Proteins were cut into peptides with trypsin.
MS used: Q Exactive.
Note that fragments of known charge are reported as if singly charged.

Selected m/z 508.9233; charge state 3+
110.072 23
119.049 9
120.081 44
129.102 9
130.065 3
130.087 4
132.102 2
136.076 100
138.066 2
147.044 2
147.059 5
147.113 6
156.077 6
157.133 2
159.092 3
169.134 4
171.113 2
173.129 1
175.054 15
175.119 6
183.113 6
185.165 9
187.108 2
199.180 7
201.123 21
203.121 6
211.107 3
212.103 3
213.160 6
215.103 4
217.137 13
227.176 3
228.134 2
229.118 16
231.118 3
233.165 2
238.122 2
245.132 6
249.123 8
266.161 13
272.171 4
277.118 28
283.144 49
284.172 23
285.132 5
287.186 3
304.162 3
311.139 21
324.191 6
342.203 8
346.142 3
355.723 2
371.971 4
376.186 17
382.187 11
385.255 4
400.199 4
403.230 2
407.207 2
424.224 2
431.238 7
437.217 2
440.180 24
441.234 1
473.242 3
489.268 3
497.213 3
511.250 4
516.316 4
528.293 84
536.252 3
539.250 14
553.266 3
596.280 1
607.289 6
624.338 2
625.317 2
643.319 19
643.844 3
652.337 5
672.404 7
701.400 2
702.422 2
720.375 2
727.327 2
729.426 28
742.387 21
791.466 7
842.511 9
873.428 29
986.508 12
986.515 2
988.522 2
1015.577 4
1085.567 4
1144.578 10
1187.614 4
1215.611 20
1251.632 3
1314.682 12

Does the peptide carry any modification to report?
No.

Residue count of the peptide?
12 amino acid residues.

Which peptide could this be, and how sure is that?
1) YFEVIMVDPFHK	99%

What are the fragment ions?
mz,ion
110.072,imm(H)
120.081,imm(F)
129.102,y1-H2O
130.087,y1-NH3
136.076,imm(Y)
147.113,y1
185.165,internal VI-CO
187.108,internal VD-CO
201.123,internal EV-CO
203.121,internal MV-CO
211.107,internal EV-H2O
213.160,internal VI
215.103,internal VD
217.137,internal IM-CO
229.118,internal EV
231.118,internal MV
245.132,internal IM
249.123,internal FE-CO
266.161,y2-H2O
277.118,internal FE
283.144,a2
284.172,y2
285.132,internal FH
311.139,b2
324.191,internal EVI-H2O
342.203,internal EVI
346.142,internal MVD
376.186,internal FEV
382.187,internal PFH
431.238,y3
437.217,y7^2
440.180,b3
473.242,internal EVIM
489.268,internal FEVI
497.213,internal DPFH
528.293,y4
539.250,b4
624.338,a5
625.317,y5-H2O
643.319,y5
652.337,b5
742.387,y6
873.428,y7
986.515,y8
1085.567,y9

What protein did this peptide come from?
Ribosomal protein L15 (NEMVEDRAFT_v1g194235, A7SWD4), residues 129 to 140.

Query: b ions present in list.
b2, b3, b4 and b5.

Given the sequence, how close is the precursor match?
Calculated m/z: 508.9234; error: -0.1 ppm.

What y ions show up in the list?
y1, y2, y3, y4, y5, y6, y7, y8 and y9.